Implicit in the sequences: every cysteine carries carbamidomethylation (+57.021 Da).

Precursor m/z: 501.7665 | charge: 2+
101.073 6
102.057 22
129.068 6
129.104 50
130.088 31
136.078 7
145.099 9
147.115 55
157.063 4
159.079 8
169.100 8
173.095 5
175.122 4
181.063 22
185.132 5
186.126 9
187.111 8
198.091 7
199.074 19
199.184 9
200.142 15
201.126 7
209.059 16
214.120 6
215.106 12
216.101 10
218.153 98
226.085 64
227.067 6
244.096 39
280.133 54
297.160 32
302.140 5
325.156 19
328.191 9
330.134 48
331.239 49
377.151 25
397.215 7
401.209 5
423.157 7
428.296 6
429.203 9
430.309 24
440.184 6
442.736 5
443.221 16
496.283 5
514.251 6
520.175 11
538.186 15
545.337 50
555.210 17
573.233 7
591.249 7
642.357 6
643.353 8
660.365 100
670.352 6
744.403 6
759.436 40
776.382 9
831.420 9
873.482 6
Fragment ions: {"y1 +K": 147.115, "y2 +A": 218.153, "y3 +I": 331.239, "y4 +V": 430.309, "y5 +D": 545.337, "y6 +D": 660.365, "y7 +V": 759.436, "y8 +N": 873.482, "b2 +EN": 244.096, "y1-H2O": 129.104, "y1-NH3": 130.088, "y2-H2O": 200.142, "y2-NH3": 201.126, "y6-H2O": 642.357, "b2-H2O": 226.085, "b2-NH3": 227.067, "b3-H2O": 325.156, "b4-H2O": 440.184, "b5-H2O": 555.210, "a1": 102.057, "a2": 216.101, "internal IA": 185.132, "internal NV-CO": 186.126, "internal VD-CO": 187.111, "internal NV": 214.120, "internal VD": 215.106, "internal DVI": 328.191, "internal VDD": 330.134, "internal VDDV": 429.203, "internal DDVI": 443.221}
Rank 1: ENVDDVIAK
Certainty: very strong
Mods: none
Calculated mass: 1001.5029 Da
Backbone bonds with an ion: 8 of 8
Observed mass: 1001.518 Da
Stretches of unproven order: none

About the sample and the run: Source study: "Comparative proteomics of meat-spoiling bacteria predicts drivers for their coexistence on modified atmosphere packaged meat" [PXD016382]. Recorded for this sample: material: bacterial cells; medium: meat simulation medium; time: exponential growth phase. Enzymatic digestion was performed using trypsin. Spectra were acquired by HCD fragmentation; the instrument was Q Exactive HF-X.